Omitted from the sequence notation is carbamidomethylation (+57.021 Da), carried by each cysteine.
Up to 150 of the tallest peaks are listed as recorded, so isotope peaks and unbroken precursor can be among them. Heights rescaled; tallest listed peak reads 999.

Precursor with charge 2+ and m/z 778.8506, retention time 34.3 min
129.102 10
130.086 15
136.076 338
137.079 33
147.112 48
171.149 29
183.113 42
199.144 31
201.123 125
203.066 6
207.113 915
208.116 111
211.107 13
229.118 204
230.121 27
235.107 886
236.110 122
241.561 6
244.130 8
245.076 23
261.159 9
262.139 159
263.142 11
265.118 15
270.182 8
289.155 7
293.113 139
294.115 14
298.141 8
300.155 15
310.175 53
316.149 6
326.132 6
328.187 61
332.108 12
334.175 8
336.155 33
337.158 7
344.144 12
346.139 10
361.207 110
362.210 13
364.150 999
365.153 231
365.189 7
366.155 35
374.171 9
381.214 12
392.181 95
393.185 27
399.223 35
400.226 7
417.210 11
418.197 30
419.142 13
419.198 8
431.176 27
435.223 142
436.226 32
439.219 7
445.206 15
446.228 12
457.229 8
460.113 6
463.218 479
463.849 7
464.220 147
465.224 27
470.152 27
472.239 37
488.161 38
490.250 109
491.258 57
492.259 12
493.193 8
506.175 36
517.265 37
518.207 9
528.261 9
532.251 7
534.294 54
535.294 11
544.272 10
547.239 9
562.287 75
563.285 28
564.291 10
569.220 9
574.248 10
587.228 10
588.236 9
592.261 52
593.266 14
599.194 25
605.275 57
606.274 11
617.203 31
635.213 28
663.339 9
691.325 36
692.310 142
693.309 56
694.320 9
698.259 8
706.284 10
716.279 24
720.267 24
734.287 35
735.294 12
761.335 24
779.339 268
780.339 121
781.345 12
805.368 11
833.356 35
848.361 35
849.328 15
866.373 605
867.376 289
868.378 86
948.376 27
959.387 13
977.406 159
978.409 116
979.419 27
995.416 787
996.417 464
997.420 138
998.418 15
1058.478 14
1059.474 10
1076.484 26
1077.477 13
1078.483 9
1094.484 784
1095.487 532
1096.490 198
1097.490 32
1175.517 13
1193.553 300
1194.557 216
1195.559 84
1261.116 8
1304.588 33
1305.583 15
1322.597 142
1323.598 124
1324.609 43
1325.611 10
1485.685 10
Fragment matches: 147.112 is y(1) | 262.139 is y(2) | 361.207 is y(3) | 490.250 is y(4) | 605.275 is y(5) | 692.310 is y(6) | 866.373 is y(8) | 995.416 is y(9) | 1094.484 is y(10) | 1193.553 is y(11) | 1322.597 is y(12) | 235.107 is b(2) | 364.150 is b(3) | 463.218 is b(4) | 562.287 is b(5) | 691.325 is b(6) | 129.102 is y(1)-H2O | 130.086 is y(1)-NH3 | 244.130 is y(2)-H2O | 472.239 is y(4)-H2O | 761.335 is y(7)-H2O | 848.361 is y(8)-H2O | 977.406 is y(9)-H2O | 1304.588 is y(12)-H2O | 346.139 is b(3)-H2O | 445.206 is b(4)-H2O | 544.272 is b(5)-H2O | 207.113 is a(2) | 336.155 is a(3) | 435.223 is a(4) | 534.294 is a(5) | 171.149 is int VV-CO | 199.144 is int VV | 201.123 is int EV-CO | 203.066 is int SD | 211.107 is int EV-H2O | 229.118 is int EV | 245.076 is int DE | 265.118 is int YE-CO | 293.113 is int YE | 298.141 is int VES-H2O | 310.175 is int EVV-H2O | 316.149 is int VES | 326.132 is int DEV-H2O | 328.187 is int EVV | 332.108 is int SDE | 344.144 is int DEV | 374.171 is int YEV-H2O | 392.181 is int YEV | 419.142 is int SSDE | 431.176 is int SDEV | 457.229 is int EVVE | 136.076 is Imm-Y | 137.079 is Imm-Y isotope | 208.116 is a(2) isotope | 230.121 is int EV isotope | 236.110 is b(2) isotope | 263.142 is y(2) isotope | 294.115 is int YE isotope | 337.158 is a(3) isotope | 362.210 is y(3) isotope | 365.153 is b(3) isotope | 366.155 is b(3) 2nd isotope | 393.185 is int YEV isotope | 436.226 is a(4) isotope | 464.220 is b(4) isotope | 465.224 is b(4) 2nd isotope | 491.258 is y(4) isotope | 492.259 is y(4) 2nd isotope | 535.294 is a(5) isotope | 563.285 is b(5) isotope | 564.291 is b(5) 2nd isotope | 606.274 is y(5) isotope | 693.309 is y(6) isotope | 867.376 is y(8) isotope | 868.378 is y(8) 2nd isotope | 978.409 is y(9)-H2O isotope | 979.419 is y(9)-H2O 2nd isotope | 996.417 is y(9) isotope | 997.420 is y(9) 2nd isotope | 998.418 is y(9) 3rd isotope | 1095.487 is y(10) isotope | 1096.490 is y(10) 2nd isotope | 1097.490 is y(10) 3rd isotope | 1194.557 is y(11) isotope | 1195.559 is y(11) 2nd isotope | 1305.583 is y(12)-H2O isotope | 1323.598 is y(12) isotope | 1324.609 is y(12) 2nd isotope | 1325.611 is y(12) 3rd isotope
Putative peptide: AYEVVESSSDEVDK, probability 99%
Mods: none
Elemental formula: C65H101N15O29
Residues whose order the peaks leave open: A1-Y2

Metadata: Origin (species): Homo sapiens. The fragments were produced by HCD.